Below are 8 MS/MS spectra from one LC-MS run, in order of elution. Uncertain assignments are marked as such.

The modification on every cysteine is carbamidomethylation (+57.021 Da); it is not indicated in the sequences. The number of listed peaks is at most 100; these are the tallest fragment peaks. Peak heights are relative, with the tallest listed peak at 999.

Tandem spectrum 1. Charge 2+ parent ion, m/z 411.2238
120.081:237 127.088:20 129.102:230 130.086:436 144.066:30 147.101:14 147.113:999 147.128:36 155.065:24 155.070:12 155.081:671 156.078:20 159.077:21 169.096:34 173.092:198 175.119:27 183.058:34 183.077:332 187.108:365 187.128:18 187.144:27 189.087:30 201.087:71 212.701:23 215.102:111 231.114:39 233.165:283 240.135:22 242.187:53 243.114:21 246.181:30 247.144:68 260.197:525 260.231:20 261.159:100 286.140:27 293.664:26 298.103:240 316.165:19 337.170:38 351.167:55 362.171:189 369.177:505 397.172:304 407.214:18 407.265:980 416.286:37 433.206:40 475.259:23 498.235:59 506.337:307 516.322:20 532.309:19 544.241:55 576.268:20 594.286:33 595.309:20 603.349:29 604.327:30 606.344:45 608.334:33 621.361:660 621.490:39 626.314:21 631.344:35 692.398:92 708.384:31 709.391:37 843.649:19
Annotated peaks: 147.11 [y1 +K] | 260.20 [y2 +I] | 407.27 [y3 +F] | 506.34 [y4 +V] | 621.36 [y5 +D] | 692.40 [y6 +A] | 201.09 [b2 +EA] | 129.10 [y1-18] | 130.09 [y1-17] | 242.19 [y2-18] | 603.35 [y5-18] | 183.08 [b2-18] | 298.10 [b3-18] | 397.17 [b4-18] | 544.24 [b5-18] | 173.09 [a2] | 187.11 [int(DV-28)] | 215.10 [int(DV)] | 233.17 [int(FI-28)] | 247.14 [int(VF)] | 261.16 [int(FI)] | 286.14 [int(ADV)] | 362.17 [int(DVF)] | 433.21 [int(ADVF)] | 475.26 [int(DVFI)] | 120.08 [imm F]
Sequences that fit:
#1 EADVFIK | 98%
Matched intensity: 75%; Bond coverage: 6 of 6; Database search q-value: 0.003

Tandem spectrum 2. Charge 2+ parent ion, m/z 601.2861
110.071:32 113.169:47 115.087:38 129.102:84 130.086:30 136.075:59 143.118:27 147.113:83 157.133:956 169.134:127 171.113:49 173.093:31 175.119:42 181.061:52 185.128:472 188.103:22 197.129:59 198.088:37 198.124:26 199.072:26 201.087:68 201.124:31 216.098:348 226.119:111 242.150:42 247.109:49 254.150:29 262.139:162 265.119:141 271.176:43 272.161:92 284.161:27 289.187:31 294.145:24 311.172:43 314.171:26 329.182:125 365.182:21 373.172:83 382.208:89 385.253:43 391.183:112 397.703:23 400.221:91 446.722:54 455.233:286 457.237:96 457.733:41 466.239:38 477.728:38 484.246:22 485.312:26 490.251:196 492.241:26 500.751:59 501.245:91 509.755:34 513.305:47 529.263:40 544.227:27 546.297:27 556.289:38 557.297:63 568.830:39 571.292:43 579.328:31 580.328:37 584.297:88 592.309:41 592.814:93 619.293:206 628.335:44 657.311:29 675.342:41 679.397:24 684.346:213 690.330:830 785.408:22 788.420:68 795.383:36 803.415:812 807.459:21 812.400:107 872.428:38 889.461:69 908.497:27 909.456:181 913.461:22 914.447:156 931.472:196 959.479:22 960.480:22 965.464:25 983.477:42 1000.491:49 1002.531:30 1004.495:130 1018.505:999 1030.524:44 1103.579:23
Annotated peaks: 175.12 [y1 +R] | 556.29 [y4 +AYF] | 684.35 [y6 +GA] | 812.40 [y7 +Q] | 909.46 [y8 +P] | 455.23 [y8^2+] | 795.38 [y7-17] | 446.72 [y8-17^2+] | 265.12 [a2] | 136.08 [imm Y]
Sequences that fit:
#1 EYPQGAAYFR | 85%
Matched intensity: 11%; Bond coverage: 5 of 9; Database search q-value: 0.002
Probable co-eluting peptide: ALSQLAEVEDK/2 at m/z 601.82, with 147.11 [y1] | 185.13 [b2] | 262.14 [y2] | 272.16 [b3] | 391.18 [y3] | 400.22 [b4] | 490.25 [y4] | 513.31 [b5] | 619.29 [y5] | 690.33 [y6] | 803.42 [y7] | 931.47 [y8] | 1018.51 [y9]

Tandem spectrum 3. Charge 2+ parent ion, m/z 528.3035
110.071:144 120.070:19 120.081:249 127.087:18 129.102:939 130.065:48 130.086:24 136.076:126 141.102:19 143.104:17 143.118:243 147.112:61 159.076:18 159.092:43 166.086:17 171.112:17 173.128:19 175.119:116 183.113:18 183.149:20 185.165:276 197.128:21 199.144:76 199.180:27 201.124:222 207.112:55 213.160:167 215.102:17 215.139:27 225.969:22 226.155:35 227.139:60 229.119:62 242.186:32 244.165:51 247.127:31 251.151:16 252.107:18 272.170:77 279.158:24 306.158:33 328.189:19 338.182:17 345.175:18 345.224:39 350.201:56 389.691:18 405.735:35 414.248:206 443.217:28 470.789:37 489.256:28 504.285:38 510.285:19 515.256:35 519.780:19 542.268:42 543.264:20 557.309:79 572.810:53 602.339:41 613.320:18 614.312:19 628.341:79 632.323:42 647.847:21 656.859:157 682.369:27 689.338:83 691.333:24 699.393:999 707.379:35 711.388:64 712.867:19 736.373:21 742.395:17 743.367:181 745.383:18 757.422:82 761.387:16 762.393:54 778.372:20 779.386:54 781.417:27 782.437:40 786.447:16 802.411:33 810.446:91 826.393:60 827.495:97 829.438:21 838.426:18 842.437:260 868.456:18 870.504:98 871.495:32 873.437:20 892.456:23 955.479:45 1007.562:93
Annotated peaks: none made
Sequences that fit: no confident match

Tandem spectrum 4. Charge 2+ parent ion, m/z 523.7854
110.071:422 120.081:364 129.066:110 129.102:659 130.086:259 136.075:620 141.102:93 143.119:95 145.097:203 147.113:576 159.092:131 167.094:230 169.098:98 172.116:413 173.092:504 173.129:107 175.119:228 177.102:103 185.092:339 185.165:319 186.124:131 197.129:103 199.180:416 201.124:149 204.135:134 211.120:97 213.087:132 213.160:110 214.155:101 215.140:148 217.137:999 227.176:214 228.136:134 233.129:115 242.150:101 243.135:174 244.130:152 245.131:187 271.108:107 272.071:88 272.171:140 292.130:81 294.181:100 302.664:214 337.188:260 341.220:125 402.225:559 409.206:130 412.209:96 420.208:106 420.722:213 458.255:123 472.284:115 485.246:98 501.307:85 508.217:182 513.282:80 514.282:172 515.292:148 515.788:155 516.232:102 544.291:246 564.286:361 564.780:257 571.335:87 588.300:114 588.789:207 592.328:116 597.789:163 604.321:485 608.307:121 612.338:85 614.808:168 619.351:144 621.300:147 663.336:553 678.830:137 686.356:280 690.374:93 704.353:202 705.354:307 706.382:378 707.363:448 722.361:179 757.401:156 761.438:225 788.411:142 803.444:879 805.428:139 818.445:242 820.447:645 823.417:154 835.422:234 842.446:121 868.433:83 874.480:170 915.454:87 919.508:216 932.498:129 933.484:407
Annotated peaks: 175.12 [y1 +R] | 472.28 [y4 +SPL] | 619.35 [y5 +F] | 706.38 [y6 +S] | 803.44 [y7 +P] | 402.23 [y7^2+] | 874.48 [y8 +A] | 173.09 [b2 +TA] | 244.13 [b3 +A] | 145.10 [a2] | 120.08 [imm F]
Sequences that fit:
#1 TAAPSFSPLR | 90%
Matched intensity: 17%; Bond coverage: 6 of 9; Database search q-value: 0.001

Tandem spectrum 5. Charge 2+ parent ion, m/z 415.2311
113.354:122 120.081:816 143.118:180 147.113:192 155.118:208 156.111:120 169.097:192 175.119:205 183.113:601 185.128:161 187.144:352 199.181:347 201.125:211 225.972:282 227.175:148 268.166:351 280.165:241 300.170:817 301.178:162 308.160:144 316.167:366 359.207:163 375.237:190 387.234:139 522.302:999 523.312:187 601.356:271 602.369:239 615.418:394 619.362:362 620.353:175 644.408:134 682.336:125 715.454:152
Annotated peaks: none made
Sequences that fit: unidentified

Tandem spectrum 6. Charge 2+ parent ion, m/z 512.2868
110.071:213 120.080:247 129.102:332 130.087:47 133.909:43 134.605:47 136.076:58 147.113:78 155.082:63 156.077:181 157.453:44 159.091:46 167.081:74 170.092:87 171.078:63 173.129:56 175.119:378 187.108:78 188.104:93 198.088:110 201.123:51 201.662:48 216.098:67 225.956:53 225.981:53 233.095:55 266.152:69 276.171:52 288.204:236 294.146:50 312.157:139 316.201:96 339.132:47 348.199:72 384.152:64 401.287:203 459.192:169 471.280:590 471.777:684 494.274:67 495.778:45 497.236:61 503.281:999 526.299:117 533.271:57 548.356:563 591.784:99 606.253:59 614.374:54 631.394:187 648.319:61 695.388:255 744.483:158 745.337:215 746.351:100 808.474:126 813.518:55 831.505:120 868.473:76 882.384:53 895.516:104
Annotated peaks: none made
Sequences that fit: no confident match

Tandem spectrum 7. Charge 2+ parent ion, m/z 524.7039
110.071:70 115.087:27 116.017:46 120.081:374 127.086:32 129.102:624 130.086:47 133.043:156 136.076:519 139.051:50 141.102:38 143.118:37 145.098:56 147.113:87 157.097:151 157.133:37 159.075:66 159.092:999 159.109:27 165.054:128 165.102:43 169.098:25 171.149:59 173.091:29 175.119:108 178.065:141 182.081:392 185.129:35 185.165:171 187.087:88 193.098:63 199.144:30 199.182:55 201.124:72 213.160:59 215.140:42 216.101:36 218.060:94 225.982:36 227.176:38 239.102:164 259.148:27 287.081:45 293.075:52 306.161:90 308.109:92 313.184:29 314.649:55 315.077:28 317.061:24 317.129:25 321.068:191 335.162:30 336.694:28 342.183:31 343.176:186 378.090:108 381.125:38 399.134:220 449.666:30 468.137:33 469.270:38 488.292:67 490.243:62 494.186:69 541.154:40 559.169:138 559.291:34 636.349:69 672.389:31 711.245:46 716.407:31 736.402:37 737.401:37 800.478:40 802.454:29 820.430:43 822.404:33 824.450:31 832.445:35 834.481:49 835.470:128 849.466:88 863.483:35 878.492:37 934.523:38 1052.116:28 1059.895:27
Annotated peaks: none made
Sequences that fit: unidentified

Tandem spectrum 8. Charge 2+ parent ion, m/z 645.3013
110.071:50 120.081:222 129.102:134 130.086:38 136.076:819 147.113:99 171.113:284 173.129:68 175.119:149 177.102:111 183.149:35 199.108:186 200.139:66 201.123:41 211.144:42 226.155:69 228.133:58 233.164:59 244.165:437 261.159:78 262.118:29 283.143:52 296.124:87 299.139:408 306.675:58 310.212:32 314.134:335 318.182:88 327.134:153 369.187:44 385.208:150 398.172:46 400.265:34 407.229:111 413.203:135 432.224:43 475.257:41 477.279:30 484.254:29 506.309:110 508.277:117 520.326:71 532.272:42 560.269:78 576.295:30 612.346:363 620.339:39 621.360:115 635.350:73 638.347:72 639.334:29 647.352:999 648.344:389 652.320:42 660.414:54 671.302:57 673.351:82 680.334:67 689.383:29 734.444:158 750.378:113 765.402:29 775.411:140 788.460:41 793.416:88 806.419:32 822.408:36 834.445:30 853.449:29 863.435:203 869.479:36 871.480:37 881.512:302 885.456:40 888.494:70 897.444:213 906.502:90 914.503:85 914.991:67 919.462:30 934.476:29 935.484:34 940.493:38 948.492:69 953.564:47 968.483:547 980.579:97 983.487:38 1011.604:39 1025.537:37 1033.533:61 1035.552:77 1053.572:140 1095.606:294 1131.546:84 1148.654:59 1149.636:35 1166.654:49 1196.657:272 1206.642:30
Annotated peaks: none made
Sequences that fit: no reliable match

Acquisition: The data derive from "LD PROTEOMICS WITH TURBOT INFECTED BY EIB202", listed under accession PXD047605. Sample source (organism): Scophthalmus maximus. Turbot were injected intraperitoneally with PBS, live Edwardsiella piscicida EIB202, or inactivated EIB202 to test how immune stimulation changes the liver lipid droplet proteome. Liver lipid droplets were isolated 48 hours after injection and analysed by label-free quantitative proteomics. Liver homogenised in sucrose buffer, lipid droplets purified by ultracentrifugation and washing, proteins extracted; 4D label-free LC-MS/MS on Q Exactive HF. Sample details: material: liver lipid droplets; time: 48 hours post-injection; treatment: PBS injection (control). Digestion enzyme: trypsin. The instrument in this experiment was Q Exactive HF; ions were fragmented by HCD.